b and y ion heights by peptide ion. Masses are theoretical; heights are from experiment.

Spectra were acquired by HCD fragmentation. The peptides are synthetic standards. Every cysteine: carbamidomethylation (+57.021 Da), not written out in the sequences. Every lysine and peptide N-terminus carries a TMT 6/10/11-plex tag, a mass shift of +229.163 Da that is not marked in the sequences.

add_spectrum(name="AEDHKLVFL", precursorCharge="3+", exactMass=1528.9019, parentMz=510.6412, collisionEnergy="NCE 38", data=[
    (279.17, 118, "y2"),
    (341.67, 999, "b4^2"),
    (430.25, 59, "b2"),
    (520.30, 353, "b5^2"),
    (545.28, 314, "b3"),
    (576.84, 157, "b6^2"),
    (626.38, 59, "b7^2")
])

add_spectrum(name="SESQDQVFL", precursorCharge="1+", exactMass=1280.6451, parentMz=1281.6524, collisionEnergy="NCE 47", data=[
    (317.20, 959, "b1"),
    (446.24, 999, "b2"),
    (533.28, 390, "b3"),
    (661.34, 220, "b4"),
    (776.36, 669, "b5"),
    (904.42, 50, "b6")
])

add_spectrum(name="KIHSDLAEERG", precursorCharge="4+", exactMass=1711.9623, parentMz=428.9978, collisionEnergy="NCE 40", data=[
    (232.14, 180, "y2"),
    (279.86, 160, "b3^3"),
    (294.22, 549, "b1^2"),
    (308.87, 90, "b4^3"),
    (347.21, 370, "b5^3"),
    (350.76, 999, "b2^2"),
    (361.18, 480, "y3"),
    (419.29, 470, "b3^2"),
    (462.81, 60, "b4^2"),
    (490.23, 410, "y4"),
    (520.32, 779, "b5^2"),
    (561.26, 639, "y5"),
    (587.43, 100, "b1"),
    (674.35, 180, "y6"),
    (789.37, 40, "y7")
])

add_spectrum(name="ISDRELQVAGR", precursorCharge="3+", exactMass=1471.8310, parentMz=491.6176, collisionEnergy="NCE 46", data=[
    (175.12, 999, "y1"),
    (232.14, 90, "y2"),
    (303.18, 170, "y3"),
    (343.25, 200, "b1"),
    (351.21, 60, "b4^2"),
    (402.25, 210, "y4"),
    (415.73, 70, "b5^2"),
    (430.29, 90, "b2"),
    (464.77, 110, "y8^2"),
    (472.27, 70, "b6^2"),
    (530.30, 140, "y5"),
    (536.30, 150, "b7^2"),
    (545.31, 280, "b3"),
    (565.80, 30, "y10^2"),
    (585.84, 20, "b8^2"),
    (621.36, 20, "b9^2"),
    (643.39, 140, "y6"),
    (772.43, 120, "y7"),
    (830.46, 40, "b5"),
    (943.54, 30, "b6")
])

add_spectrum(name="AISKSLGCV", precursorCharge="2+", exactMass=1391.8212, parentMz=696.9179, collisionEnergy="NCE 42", data=[
    (278.12, 80, "y2"),
    (301.21, 999, "b1"),
    (335.14, 30, "y3"),
    (414.29, 500, "b2"),
    (429.79, 180, "b4^2"),
    (448.22, 10, "y4"),
    (473.31, 400, "b5^2"),
    (501.32, 240, "b3"),
    (529.85, 160, "b6^2"),
    (558.36, 160, "b7^2"),
    (638.38, 70, "b8^2"),
    (858.58, 30, "b4"),
    (892.51, 70, "y6"),
    (945.61, 20, "b5"),
    (979.54, 140, "y7"),
    (1092.63, 90, "y8")
])

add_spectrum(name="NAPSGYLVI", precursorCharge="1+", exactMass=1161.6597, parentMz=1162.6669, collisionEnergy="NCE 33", data=[
    (231.17, 10, "y2"),
    (344.21, 599, "b1"),
    (415.25, 999, "b2"),
    (512.30, 50, "b3"),
    (599.34, 190, "b4"),
    (656.36, 300, "b5"),
    (748.42, 110, "y7"),
    (819.42, 759, "b6"),
    (932.50, 769, "b7"),
    (1031.57, 470, "b8")
])

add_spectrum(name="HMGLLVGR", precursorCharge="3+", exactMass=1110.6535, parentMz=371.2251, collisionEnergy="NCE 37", data=[
    (175.12, 320, "y1"),
    (184.12, 100, "b1^2"),
    (232.14, 210, "y2"),
    (249.64, 80, "b2^2"),
    (278.15, 220, "b3^2"),
    (331.21, 460, "y3"),
    (367.23, 999, "b1"),
    (444.29, 320, "y4"),
    (498.27, 150, "b2"),
    (555.29, 360, "b3"),
    (557.38, 60, "y5"),
    (614.40, 140, "y6"),
    (668.38, 50, "b4")
])

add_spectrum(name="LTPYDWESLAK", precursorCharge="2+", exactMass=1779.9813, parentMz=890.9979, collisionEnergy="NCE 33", data=[
    (343.25, 739, "b1"),
    (376.28, 470, "y1"),
    (444.30, 999, "b2"),
    (447.31, 320, "y2"),
    (560.40, 120, "y3"),
    (647.43, 360, "y4"),
    (669.35, 30, "y9^2"),
    (704.42, 70, "b4"),
    (719.87, 70, "y10^2"),
    (776.47, 140, "y5"),
    (819.45, 729, "b5"),
    (962.55, 589, "y6"),
    (1005.52, 60, "b6"),
    (1077.58, 110, "y7"),
    (1134.57, 110, "b7"),
    (1221.60, 60, "b8"),
    (1240.64, 40, "y8"),
    (1334.68, 70, "b9"),
    (1337.69, 509, "y9"),
    (1405.72, 70, "b10"),
    (1438.74, 170, "y10")
])

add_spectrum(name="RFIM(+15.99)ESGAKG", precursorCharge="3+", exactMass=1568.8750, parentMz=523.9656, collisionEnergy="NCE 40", data=[
    (193.64, 280, "b1^2"),
    (252.67, 60, "y3^2"),
    (267.17, 190, "b2^2"),
    (323.72, 150, "b3^2"),
    (386.27, 160, "b1"),
    (389.22, 20, "y6^2"),
    (397.23, 70, "b4^2"),
    (433.30, 789, "y2"),
    (461.75, 80, "b5^2"),
    (504.33, 480, "y3"),
    (505.27, 50, "b6^2"),
    (533.34, 110, "b2"),
    (533.78, 40, "b7^2"),
    (561.36, 999, "y4"),
    (569.30, 40, "b8^2"),
    (646.42, 110, "b3"),
    (648.39, 849, "y5"),
    (777.43, 310, "y6"),
    (1137.59, 30, "b8")
])

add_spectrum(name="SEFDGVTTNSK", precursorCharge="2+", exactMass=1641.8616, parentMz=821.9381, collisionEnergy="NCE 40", data=[
    (317.20, 569, "b1"),
    (376.28, 480, "y1"),
    (446.24, 839, "b2"),
    (463.31, 410, "y2"),
    (577.35, 250, "y3"),
    (593.31, 210, "b3"),
    (678.40, 240, "y4"),
    (708.34, 999, "b4"),
    (765.36, 519, "b5"),
    (779.45, 280, "y5"),
    (864.43, 240, "b6"),
    (878.51, 30, "y6"),
    (935.54, 240, "y7"),
    (965.48, 80, "b7"),
    (1050.56, 50, "y8"),
    (1066.53, 30, "b8"),
    (1180.57, 40, "b9"),
    (1197.63, 30, "y9"),
    (1267.60, 20, "b10"),
    (1326.67, 20, "y10")
])

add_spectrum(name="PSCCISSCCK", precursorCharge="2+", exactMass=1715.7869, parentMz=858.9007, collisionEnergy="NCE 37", data=[
    (376.28, 380, "y1"),
    (414.26, 240, "b2"),
    (536.31, 270, "y2"),
    (574.29, 290, "b3"),
    (696.34, 330, "y3"),
    (734.32, 649, "b4"),
    (783.37, 569, "y4"),
    (847.40, 490, "b5"),
    (870.40, 999, "y5"),
    (934.43, 390, "b6"),
    (983.49, 290, "y6"),
    (1021.46, 240, "b7"),
    (1143.52, 310, "y7"),
    (1181.50, 180, "b8"),
    (1303.55, 370, "y8"),
    (1341.53, 130, "b9"),
    (1390.58, 340, "y9")
])

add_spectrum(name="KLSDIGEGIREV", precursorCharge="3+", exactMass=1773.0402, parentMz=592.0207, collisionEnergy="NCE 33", data=[
    (451.79, 999, "b4^2"),
    (573.34, 166, "y5"),
    (601.36, 333, "b7^2"),
    (629.87, 333, "b8^2"),
    (872.48, 166, "y8")
])

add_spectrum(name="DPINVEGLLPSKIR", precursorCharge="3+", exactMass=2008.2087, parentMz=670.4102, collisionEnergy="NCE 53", data=[
    (175.12, 310, "y1"),
    (288.20, 50, "y2"),
    (345.20, 999, "b1"),
    (415.28, 40, "y5^2"),
    (442.25, 350, "b2"),
    (555.33, 230, "b3"),
    (669.38, 420, "b4"),
    (732.49, 10, "y4"),
    (768.45, 60, "b5"),
    (829.55, 100, "y5"),
    (897.49, 40, "b6"),
    (942.63, 20, "y6"),
    (954.51, 40, "b7"),
    (1112.74, 20, "y8"),
    (1241.78, 10, "y9")
])